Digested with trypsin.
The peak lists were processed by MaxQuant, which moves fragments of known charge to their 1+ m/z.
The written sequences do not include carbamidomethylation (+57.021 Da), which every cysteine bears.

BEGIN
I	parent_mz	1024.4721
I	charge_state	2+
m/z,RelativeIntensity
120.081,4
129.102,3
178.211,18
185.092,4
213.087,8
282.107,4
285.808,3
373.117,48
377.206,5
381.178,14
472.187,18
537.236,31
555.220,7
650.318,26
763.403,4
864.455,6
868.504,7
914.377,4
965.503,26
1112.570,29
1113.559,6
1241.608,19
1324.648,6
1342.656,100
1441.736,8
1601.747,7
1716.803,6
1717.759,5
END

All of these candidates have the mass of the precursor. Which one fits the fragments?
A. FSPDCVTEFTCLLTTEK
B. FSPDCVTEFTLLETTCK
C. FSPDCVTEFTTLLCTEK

Answer: C

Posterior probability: 99%
Marked peaks:
- y3+, 377.206
- y4+, 537.236
- y5+, 650.318
- y6+, 763.403
- y7+, 864.455
- y8+, 965.503
- y9+, 1112.570
- y10+, 1241.608
- y11+, 1342.656
- y12+, 1441.736
- y13+, 1601.747
- y14+, 1716.803
- y1-H2O+, 129.102
- y11-H2O+, 1324.648
- internal SP, 185.092
- internal PD, 213.087
- internal PDC, 373.117
- internal PDCV, 472.187
- F immonium, 120.081